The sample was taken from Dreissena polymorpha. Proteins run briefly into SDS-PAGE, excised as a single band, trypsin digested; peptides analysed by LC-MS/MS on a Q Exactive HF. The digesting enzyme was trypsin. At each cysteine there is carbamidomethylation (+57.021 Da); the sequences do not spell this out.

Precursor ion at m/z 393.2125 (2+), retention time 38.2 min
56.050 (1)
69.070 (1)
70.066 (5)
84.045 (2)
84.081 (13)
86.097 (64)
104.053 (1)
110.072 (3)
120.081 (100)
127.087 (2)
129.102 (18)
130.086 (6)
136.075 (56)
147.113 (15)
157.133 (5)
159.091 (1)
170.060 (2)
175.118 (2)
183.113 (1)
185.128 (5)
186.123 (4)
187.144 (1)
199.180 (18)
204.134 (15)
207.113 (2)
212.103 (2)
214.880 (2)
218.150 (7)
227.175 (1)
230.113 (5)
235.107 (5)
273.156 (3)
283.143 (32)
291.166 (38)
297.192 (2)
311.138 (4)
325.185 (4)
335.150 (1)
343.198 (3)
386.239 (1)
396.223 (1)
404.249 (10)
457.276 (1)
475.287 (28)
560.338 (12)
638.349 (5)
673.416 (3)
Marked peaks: y1 +K 147.113 | y2 +G 204.134 | y3 +S 291.166 | y4 +L 404.249 | y5 +A 475.287 | y6 +Y 638.349 | b2 +FY 311.138 | y1-H2O 129.102 | y1-NH3 130.086 | y2-H2O 186.123 | y3-H2O 273.156 | y4-H2O 386.239 | y5-H2O 457.276 | a2 283.143 | internal AL-CO 157.133 | internal AL 185.128 | internal YA-CO 207.113 | internal YA 235.107 | imm(K-NH3) 84.081 | imm(L/I) 86.097 | imm(F) 120.081 | imm(Y) 136.075
Putative peptide: FYALSGK, 0.99
Mods: none | Calculated mass: 784.4119 Da | Bond coverage: 6 of 6 | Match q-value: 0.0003 | Source protein: Calreticulin (DPMN_030533, A0A9D4RI67) | Measured neutral mass: 784.410 Da | Stretches of unproven order: none